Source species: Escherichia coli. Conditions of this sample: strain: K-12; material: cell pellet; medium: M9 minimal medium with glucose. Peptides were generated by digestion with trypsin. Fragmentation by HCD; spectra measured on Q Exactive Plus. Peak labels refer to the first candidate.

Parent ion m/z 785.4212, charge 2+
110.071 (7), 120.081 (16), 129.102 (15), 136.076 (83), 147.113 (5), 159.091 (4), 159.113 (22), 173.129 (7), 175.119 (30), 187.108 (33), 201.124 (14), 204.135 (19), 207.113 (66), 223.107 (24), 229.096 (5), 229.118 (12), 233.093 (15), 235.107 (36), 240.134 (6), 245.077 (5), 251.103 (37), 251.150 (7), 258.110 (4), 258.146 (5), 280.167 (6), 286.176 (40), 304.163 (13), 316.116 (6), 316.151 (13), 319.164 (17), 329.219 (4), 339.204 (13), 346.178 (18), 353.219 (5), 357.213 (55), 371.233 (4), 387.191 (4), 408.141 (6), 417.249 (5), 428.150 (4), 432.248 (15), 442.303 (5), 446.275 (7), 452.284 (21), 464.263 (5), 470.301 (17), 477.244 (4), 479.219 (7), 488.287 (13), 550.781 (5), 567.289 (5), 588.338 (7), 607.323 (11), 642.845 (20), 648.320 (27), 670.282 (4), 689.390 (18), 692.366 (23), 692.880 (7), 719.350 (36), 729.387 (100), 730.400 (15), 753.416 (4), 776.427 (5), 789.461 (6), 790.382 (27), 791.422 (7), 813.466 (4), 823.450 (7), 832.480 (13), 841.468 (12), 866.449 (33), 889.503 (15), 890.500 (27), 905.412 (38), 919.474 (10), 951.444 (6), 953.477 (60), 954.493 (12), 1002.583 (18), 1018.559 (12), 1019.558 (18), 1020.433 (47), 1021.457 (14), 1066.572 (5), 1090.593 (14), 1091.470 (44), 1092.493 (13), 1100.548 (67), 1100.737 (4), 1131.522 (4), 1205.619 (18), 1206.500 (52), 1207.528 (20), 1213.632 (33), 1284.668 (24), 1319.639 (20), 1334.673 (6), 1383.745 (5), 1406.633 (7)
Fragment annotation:
729.387,y7
1100.548,y10
953.477,y9
357.213,b4
286.176,b3
187.108,b2
866.449,y8
1213.632,y11
175.119,y1
1284.668,y12
692.366,y13++
159.113,a2
452.284,b5-H2O
642.845,y12++
470.301,b5
120.081,immonium F
339.204,b4-H2O
841.468,b8
607.323,y11++
110.071,immonium H
823.450,b8-H2O
446.275,y4
776.427,precursor-H2O++
442.303,a5
1383.745,y13
550.781,y10++
329.219,a4
813.466,a8
477.244,y9++
387.191,internal-GELS
Top hit: SVVALFSHPGELSAR
Probability: 99%
Mods: none
Molecular formula: C70H112N20O21
Precursor error: -2.1 ppm
Bonds covered: 9 of 14
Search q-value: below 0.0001
Protein: Protein SopB (sopB, P62559)
Precursor neutral mass: 1568.828 Da
Order taken from the database: S1-V2, P9-E11, L12-A14
Apparently also in the isolation window: YSLDADDAAC[+57.0215]AIER/2 at m/z 785.35, with b2 251.103, y2 304.163, y3 417.249, y6 719.350, y8 905.412, y11 1206.500